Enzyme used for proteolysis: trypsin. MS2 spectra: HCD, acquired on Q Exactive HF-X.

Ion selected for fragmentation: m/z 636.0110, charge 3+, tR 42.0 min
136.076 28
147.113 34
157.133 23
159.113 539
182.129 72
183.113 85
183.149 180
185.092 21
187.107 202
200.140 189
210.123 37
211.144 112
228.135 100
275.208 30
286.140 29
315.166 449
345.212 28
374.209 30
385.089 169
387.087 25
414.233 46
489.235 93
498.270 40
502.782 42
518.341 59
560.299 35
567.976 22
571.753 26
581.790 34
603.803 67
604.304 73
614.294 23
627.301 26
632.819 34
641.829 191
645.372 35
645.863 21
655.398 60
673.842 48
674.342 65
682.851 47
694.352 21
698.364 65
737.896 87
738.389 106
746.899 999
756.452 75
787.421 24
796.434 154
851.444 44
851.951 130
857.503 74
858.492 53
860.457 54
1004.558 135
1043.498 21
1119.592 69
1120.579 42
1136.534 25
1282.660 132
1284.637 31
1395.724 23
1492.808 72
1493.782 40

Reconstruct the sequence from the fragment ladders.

Given a precursor m/z of 636.0110 and a charge of 3+, the neutral mass equals 1905.011 Da.

Start at 19.018 (water plus a proton) and follow the y series from the C-terminus:
y1 147.113: +128.095 = K
y2 275.208: +128.095 = K
y4 518.341: +243.133 = a mass that would fit D + K, or R + S
y5 655.398: +137.057 = H
y6 756.452: +101.054 = T
y7 857.503: +101.051 = T
y8 1004.558: +147.055 = F
y9 1119.592: +115.034 = D
y10 1282.660: +163.068 = Y
y11 1395.724: +113.064 = L/I
The last y ion falls 510.29 short of MH+, which corresponds to an unassigned stretch

b series, reading in from the N-terminus, initial value a proton (1.007):
b2 187.107: +186.100 = a mass that would fit S + V
b3 315.166: +128.059 = Q
b4 414.233: +99.067 = V
b ion 787.421: +373.188 = an unassigned stretch

b 414.233 plus y 1395.724 differs from the neutral mass plus two protons by 97.07 = P

The steps fix {186.100}QVPLYDFTTH{243.133}KK, where a mass stands for residues that they leave open. L is written for L/I.

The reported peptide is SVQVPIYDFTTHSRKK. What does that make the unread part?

The gap of 186.100 is SV, calculated 186.100.
The gap of 243.133 is SR, calculated 243.133.
The whole peptide comes to 1905.011 Da, against 1905.011 measured.

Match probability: 99%
Assignments: [(147.113, "y1"), (275.208, "y2"), (518.341, "y4"), (655.398, "y5"), (756.452, "y6"), (857.503, "y7"), (1004.558, "y8"), (502.782, "y8++"), (1119.592, "y9"), (560.299, "y9++"), (1282.660, "y10"), (641.829, "y10++"), (1395.724, "y11"), (698.364, "y11++"), (1492.808, "y12"), (746.899, "y12++"), (796.434, "y13++"), (860.457, "y14++"), (187.107, "b2"), (315.166, "b3"), (414.233, "b4"), (787.421, "b7"), (632.819, "y10-H2O++"), (737.896, "y12-H2O++"), (738.389, "y12-NH3++"), (851.444, "y14-H2O++"), (851.951, "y14-NH3++"), (159.113, "a2"), (183.149, "internal PI-CO"), (200.140, "internal VQ-CO"), (211.144, "internal PI"), (228.135, "internal VQ"), (374.209, "internal PIY"), (489.235, "internal PIYD"), (136.076, "imm(Y)")]